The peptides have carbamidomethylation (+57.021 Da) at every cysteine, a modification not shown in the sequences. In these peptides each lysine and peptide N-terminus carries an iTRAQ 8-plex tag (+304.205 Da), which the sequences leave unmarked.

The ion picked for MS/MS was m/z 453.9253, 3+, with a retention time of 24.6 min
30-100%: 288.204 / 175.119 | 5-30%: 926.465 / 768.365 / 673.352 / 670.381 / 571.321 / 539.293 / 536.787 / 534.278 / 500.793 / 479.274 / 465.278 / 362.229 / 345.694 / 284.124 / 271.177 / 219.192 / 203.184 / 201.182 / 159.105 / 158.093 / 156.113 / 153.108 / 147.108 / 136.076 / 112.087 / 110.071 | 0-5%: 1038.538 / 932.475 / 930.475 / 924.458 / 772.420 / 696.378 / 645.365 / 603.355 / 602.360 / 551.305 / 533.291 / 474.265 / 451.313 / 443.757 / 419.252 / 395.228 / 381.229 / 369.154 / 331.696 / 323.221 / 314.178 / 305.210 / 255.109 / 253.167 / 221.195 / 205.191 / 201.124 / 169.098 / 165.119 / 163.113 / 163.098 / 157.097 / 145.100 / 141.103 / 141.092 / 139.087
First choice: GGDRVPADLR, 80%; or GGDRVPADIR, 20%
I/L variants: identical fragment masses.
Marked peaks (best match): y2 at 288.204, y1 at 175.119, b8(2+) at 536.787, y5 at 571.321, b4(2+) at 345.694, int(PAD) at 284.124, imm R-NH3 at 112.087, y1-NH3 at 158.093, y2-NH3 at 271.177, b4-NH3 at 673.352, b3 at 534.278, b1 at 362.229, b7(2+) at 479.274, y6 at 670.381, b5(2+) at 395.228, b2 at 419.252, y4 at 474.265, b5-NH3 at 772.420, int(PA-CO) at 141.103, int(PA) at 169.098, whole tag at 305.210, b6(2+) at 443.757

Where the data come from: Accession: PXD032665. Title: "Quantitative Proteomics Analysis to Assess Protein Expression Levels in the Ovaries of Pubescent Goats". Species sampled: Capra hircus. Proteolytic enzyme: trypsin. Spectra were acquired on Q Exactive HF.